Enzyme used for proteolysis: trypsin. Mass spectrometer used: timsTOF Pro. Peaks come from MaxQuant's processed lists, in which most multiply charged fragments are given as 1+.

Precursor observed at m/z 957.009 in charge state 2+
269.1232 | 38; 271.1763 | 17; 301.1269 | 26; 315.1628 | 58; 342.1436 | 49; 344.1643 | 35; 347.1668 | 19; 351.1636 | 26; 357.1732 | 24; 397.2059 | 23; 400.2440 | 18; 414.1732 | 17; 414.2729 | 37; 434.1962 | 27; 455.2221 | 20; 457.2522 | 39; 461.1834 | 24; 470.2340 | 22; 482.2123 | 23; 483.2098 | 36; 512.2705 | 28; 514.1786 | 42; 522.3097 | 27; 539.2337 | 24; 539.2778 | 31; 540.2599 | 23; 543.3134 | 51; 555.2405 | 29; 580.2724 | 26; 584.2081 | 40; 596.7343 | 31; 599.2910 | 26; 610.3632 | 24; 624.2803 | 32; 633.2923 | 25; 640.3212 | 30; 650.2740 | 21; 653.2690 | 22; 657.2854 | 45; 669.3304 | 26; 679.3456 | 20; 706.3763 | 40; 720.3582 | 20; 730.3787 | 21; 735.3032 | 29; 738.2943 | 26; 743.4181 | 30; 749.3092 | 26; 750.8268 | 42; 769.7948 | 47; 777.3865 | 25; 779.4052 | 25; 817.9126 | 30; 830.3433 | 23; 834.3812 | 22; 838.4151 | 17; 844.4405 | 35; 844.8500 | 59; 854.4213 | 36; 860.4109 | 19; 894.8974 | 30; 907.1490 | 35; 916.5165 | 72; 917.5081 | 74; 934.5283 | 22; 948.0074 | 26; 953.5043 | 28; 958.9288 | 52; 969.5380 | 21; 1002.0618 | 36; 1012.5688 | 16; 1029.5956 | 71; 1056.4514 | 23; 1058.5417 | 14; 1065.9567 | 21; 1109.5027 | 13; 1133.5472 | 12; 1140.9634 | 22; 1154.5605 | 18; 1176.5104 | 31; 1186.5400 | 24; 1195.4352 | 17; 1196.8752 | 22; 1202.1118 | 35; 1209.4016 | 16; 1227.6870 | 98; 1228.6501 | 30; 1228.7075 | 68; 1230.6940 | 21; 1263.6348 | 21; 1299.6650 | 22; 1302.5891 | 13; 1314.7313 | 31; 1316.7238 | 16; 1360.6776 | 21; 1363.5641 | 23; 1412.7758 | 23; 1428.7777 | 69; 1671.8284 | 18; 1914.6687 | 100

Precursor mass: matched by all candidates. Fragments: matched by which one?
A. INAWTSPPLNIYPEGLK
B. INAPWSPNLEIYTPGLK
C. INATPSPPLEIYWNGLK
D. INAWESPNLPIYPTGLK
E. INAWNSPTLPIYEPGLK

Best fit: E
How many b and y ions does each candidate match? 3 for A, 2 for B, 0 for C, 1 for D and 9 for E.

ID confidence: confident
Matched peaks: 414.2729 (y4), 543.3134 (y5), 706.3763 (y6), 916.5165 (y8), 1029.5956 (y9), 1227.6870 (y11), 1314.7313 (y12), 1428.7777 (y13), 599.2910 (b5), 1012.5688 (y9-NH3), 271.1763 (a3), 948.0074 (precursor-H2O²⁺)